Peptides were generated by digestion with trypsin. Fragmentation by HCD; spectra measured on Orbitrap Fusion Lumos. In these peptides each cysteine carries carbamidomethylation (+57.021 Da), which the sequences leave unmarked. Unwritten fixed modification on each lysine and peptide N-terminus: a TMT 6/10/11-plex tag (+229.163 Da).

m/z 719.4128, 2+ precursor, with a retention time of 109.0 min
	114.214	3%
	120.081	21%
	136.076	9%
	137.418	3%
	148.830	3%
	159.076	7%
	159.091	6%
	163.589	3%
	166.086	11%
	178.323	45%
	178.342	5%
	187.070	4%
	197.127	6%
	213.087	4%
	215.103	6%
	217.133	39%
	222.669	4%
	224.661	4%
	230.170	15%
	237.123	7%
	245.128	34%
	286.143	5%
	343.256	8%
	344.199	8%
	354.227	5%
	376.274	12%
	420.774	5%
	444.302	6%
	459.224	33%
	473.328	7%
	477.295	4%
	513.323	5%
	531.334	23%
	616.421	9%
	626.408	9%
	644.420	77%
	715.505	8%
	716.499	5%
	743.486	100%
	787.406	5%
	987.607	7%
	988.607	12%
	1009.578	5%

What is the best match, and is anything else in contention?
1. LTSLVPFVDAF | almost certain, 99%

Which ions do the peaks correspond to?
Imm-F 120.081; internal DA-CO 159.076; y1 166.086; internal DA 187.070; internal VP 197.127; internal VD 215.103; internal PF-CO 217.133; whole tag 230.170; y2 237.123; internal PF 245.128; b1 343.256; internal VPF 344.199; b2 444.302; internal PFVD 459.224; b3-H2O 513.323; b3 531.334; a4 616.421; b4-H2O 626.408; b4 644.420; b5 743.486; b7 987.607

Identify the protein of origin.
Eukaryotic translation initiation factor 3 subunit A (EIF3A, Q14152), residues 455 to 465.

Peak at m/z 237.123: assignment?
m/z 237.123: y2, the last 2 residues (AF), charge 1+.